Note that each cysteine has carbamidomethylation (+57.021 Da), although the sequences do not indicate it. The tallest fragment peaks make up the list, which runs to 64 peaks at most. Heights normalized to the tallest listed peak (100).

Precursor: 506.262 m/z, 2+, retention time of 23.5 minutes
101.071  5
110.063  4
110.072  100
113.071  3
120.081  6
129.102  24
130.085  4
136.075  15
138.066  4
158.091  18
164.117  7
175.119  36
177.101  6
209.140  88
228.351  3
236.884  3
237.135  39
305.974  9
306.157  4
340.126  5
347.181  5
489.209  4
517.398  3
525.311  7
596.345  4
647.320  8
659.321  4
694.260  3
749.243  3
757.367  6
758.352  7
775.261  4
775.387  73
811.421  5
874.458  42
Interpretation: HVQNNLMR [confident, 99%]
Elemental formula: C41H70N16O12S | Theoretical neutral mass: 1010.5080 Da | Cleavages seen: 4 of 7 | Protein match: Conserved oligomeric Golgi complex subunit 4 (COG4, Q9H9E3) | Position in protein: 333-340
Assigned peaks:
imm. H: 110.072
a2: 209.140
y6: 775.387
y7: 874.458
b2: 237.135
y1: 175.119
y1-17: 158.091
y6-17: 758.352
b3-18: 347.181
imm. Q: 101.071
y2: 306.157

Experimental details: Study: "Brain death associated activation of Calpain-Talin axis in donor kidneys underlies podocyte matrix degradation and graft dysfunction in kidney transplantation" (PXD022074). Source organism: Homo sapiens. Sample details: run type: fraction series; material: kidney cortex biopsy, pooled; fraction: gel slice 09. Enzyme: trypsin. Measured on Q Exactive HF.